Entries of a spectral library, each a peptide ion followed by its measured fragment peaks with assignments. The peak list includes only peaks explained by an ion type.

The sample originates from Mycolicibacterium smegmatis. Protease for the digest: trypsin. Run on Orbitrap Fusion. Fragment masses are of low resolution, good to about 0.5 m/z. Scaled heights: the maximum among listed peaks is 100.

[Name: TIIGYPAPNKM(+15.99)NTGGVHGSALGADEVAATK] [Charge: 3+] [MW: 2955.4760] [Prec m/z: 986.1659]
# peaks
1) 129.1: 35.90 "y1-18"
2) 136.1: 23.33 "imm Y"
3) 147.1: 34.83 "y1"
4) 187.1: 100.00 "a2"
5) 215.1: 87.51 "b2"
6) 248.1: 28.34 "y2"
7) 319.2: 31.66 "y3"
8) 385.2: 41.74 "b4"
9) 390.3: 40.24 "y4"
10) 520.3: 32.03 "a5"
11) 530.4: 18.34 "b5-18"
12) 548.3: 15.35 "b5"
13) 618.4: 27.92 "y6"
14) 747.9: 25.31 "y23^3+"
15) 861.5: 25.32 "y9"
16) 927.6: 18.70 "b9"
17) 974.5: 23.55 "y10"
18) 1045.5: 22.13 "y11"
19) 1121.3: 45.05 "y23^2+"
20) 1132.6: 22.13 "y12"
21) 1170.5: 18.62 "b24^2+"
22) 1189.6: 26.89 "y13"
23) 1205.4: 99.45 "y25^2+"
24) 1234.9: 28.09 "b25^2+"
25) 1315.5: 18.46 "y27^2+"
//
Estimated probability: 99%

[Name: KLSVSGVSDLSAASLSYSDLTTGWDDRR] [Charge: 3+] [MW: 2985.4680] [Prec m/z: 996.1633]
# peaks
1) 175.1: 32.97 "y1"
2) 225.2: 15.29 "b2-17"
3) 242.2: 13.56 "b2"
4) 331.3: 19.28 "y2"
5) 428.2: 18.75 "b4 or y3-18"
6) 446.4: 12.74 "y3"
7) 560.4: 36.12 "y9^2+"
8) 886.5: 13.04 "y15^2+"
9) 990.5: 26.40 "p-18^3+"
10) 1045.6: 16.81 "a11"
11) 1057.5: 32.09 "y19^2+"
12) 1115.3: 25.71 "y20^2+"
13) 1119.5: 13.67 "y9"
14) 1158.8: 63.01 "y21^2+"
15) 1236.8: 37.93 "y23^2+"
16) 1280.3: 100.00 "y24^2+"
17) 1329.9: 17.33 "y25^2+"
18) 1373.4: 93.01 "y26^2+"
//
Estimated probability: 99%

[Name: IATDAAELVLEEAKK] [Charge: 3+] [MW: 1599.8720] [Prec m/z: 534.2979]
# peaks
1) 129.1: 63.23 "y1-18"
2) 147.1: 40.99 "y1"
3) 157.1: 100.00 "a2"
4) 185.1: 83.89 "b2"
5) 201.1: 26.78 "b4^2+"
6) 275.2: 27.20 "y2"
7) 346.2: 31.59 "y3"
8) 359.3: 44.07 "y6^2+"
9) 472.2: 19.10 "b5"
10) 475.3: 35.35 "y4"
11) 525.4: 18.30 "b6-18"
12) 529.8: 17.75 "y9^2+"
13) 601.0: 37.21 "y11^2+"
14) 604.5: 58.30 "y5"
15) 672.3: 17.29 "b7"
16) 708.8: 28.34 "y13^2+"
17) 717.4: 94.92 "y6"
18) 718.4: 49.51 "y6 isotope"
19) 816.5: 71.97 "y7"
20) 817.5: 40.48 "y7 isotope"
21) 929.7: 45.85 "y8"
22) 930.6: 31.15 "y8 isotope"
23) 1058.6: 41.55 "y9"
24) 1059.6: 24.98 "y9 isotope"
25) 1129.7: 20.59 "y10"
26) 1130.8: 16.50 "y10 isotope"
//
Estimated probability: 99%

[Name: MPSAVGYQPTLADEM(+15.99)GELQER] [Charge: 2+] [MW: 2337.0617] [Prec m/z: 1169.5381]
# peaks
1) 136.1: 25.03 "imm Y"
2) 175.2: 55.19 "y1"
3) 201.2: 25.95 "a2"
4) 229.1: 27.89 "b2"
5) 298.2: 24.93 "b3-18"
6) 316.1: 35.17 "b3"
7) 359.2: 45.95 "a4"
8) 369.1: 68.59 "b4-18"
9) 387.2: 100.00 "b4"
10) 388.2: 28.07 "b4 isotope"
11) 432.2: 28.58 "y3"
12) 458.2: 93.75 "a5"
13) 486.3: 74.15 "b5"
14) 525.3: 19.49 "b6-18"
15) 543.4: 33.87 "b6"
16) 545.3: 32.68 "y4"
17) 678.3: 44.47 "a7"
18) 706.3: 28.63 "b7"
19) 731.4: 37.53 "y6"
20) 732.4: 19.05 "y6 isotope"
21) 834.4: 42.11 "b8"
22) 878.5: 21.35 "y7"
23) 1007.5: 30.32 "y8"
24) 1122.5: 29.05 "y9"
25) 1193.5: 42.77 "y10"
//
Estimated probability: 99%